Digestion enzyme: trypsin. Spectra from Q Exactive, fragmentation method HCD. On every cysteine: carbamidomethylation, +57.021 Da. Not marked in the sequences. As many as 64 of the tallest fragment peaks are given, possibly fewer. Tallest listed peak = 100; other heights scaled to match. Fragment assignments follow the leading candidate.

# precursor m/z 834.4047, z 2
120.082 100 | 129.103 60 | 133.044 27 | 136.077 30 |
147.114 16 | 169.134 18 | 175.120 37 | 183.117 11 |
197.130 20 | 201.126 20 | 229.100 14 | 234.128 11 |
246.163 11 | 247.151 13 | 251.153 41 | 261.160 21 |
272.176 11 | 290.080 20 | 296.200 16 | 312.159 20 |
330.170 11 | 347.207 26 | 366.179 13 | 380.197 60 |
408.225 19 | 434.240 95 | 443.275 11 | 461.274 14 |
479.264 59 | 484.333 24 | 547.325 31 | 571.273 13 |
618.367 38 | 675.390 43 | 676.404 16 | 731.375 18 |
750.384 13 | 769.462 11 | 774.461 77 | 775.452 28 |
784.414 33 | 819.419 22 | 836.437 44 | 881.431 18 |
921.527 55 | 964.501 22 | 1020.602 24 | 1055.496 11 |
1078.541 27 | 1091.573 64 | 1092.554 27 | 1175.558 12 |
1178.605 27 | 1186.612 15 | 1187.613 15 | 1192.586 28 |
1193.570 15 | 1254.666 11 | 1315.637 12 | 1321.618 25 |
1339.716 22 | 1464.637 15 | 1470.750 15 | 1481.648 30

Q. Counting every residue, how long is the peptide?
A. It has 14 residues.

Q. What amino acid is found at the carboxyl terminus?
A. That is lysine (K).

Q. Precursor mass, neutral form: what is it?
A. 1666.795 Da, i.e. (m/z − 1.00728) × 2.

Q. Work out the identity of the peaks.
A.
mz,ion
147.114,y1
261.160,y2
408.225,y3
750.384,y6
881.431,y7
1091.573,y9
1178.605,y10
201.126,b2
330.170,b3
129.103,y1-H2O
1321.618,y11-NH3
183.117,b2-H2O
312.159,b3-H2O
120.082,Imm-F
133.044,Imm-C(cam)

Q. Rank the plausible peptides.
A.
1. LSECSPLMNDIFNK, probability 99%

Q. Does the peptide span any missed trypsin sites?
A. No.

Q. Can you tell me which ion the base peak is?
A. m/z: 120.082 | Ion: Imm-F | Description: the immonium ion of phenylalanine

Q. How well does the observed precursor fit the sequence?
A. The error is +15.2 ppm relative to the theoretical m/z of 834.3920.

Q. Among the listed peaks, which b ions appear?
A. b2 and b3.